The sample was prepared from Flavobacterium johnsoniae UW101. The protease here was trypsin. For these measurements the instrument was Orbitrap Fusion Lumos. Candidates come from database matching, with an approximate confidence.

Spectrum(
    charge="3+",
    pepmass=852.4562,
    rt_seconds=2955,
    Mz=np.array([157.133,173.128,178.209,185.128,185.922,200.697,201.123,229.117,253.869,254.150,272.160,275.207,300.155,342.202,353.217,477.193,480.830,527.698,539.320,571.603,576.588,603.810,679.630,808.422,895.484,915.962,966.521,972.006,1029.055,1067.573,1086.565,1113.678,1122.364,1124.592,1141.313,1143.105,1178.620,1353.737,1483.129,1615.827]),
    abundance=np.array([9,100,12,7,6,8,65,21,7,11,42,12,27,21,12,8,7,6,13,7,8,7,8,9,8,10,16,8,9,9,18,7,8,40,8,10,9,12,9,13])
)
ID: SLALDLLDVFDTKGTAAGLDTYKK
Probability correct: 90%
Alternatives: none close
Modifications: none; Bonds covered: 11 of 23; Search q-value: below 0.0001; Observed mass: 2554.347 Da; Residues whose order the peaks leave open: S1-L2, L4-L6, L7-V9, F10-D11, T12-K13, A17-D20, T21-Y22
Peak labels: 275.207: y2; 539.320: y4; 895.484: y8; 966.521: y9; 1067.573: y10; 1124.592: y11; 1353.737: y13; 1615.827: y15; 808.422: y15²⁺; 972.006: y18²⁺; 201.123: b2; 272.160: b3; 254.150: b3-H2O; 173.128: a2; 157.133: LA-CO internal; 185.128: LA internal; 229.117: LD internal; 300.155: ALD internal; 342.202: LDL internal; 477.193: DVFD internal